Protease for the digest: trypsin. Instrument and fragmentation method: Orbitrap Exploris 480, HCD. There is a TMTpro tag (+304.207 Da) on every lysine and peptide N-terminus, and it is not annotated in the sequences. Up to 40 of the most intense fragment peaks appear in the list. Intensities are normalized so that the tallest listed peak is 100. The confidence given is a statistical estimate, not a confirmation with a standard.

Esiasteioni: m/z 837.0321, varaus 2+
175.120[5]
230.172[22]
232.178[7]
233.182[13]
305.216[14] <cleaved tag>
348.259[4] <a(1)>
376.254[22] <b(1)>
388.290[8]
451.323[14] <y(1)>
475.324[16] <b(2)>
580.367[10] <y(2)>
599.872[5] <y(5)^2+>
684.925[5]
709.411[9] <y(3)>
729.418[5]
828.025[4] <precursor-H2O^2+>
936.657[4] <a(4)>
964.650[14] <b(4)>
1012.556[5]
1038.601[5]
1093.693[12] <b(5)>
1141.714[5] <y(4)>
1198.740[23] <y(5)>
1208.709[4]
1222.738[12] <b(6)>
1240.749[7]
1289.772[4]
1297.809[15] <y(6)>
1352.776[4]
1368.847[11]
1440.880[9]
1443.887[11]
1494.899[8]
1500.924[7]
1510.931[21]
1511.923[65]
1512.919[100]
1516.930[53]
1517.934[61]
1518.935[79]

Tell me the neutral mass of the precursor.
1672.050 Da. Working: subtract the proton mass 1.00728 from the m/z, then multiply by 2.

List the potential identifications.
AVGKEEK (prob. 99%)

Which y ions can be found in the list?
y1, y2, y3, y4, y5 and y6.

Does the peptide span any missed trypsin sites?
The peptide has 1, after K4.

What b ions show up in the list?
b1, b2, b4, b5 and b6.

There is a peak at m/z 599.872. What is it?
Identity of m/z 599.872: y(5)^2+ - the last 5 residues (GKEEK), charge 2+.